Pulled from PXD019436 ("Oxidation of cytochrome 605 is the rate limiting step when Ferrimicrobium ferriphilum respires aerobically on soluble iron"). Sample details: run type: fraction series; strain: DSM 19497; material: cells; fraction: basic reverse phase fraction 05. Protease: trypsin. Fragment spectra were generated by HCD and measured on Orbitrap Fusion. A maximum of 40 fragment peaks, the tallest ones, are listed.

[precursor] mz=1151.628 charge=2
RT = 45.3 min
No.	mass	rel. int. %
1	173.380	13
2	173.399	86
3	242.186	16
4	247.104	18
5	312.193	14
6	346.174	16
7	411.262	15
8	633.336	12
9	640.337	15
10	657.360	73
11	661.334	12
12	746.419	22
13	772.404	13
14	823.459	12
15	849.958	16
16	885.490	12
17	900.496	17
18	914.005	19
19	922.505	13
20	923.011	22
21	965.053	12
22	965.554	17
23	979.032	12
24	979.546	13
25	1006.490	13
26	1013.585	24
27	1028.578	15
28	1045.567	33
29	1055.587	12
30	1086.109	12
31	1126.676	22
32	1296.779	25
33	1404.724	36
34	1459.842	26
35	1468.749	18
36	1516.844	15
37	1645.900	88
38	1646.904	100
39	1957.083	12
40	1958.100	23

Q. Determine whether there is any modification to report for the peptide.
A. Nope.

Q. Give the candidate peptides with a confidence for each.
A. IKPPYFPAVIGLYGEPTIVNN
Assignment confidence: confident

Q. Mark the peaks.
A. 1646.90 b15 M+1 | 1645.90 b15 | 657.36 y6 | 1459.84 b13 | 1296.78 b12 | 1013.59 b9 | 1958.10 b18 M+1 | 1126.68 b10 | 746.42 b6 | 923.01 b17 2+ M+1 | 914.01 b17-NH3 2+ | 247.10 y2 | 242.19 b2 | 346.17 y3 | 1516.84 b14 | 1028.58 b19 2+ | 411.26 PTIV internal | 640.34 y6-NH3 | 312.19 PTI internal | 922.51 b17 2+ | 1006.49 y9 | 1957.08 b18 | 979.03 b18 2+ | 823.46 b15 2+

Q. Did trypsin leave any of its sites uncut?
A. No missed cleavages.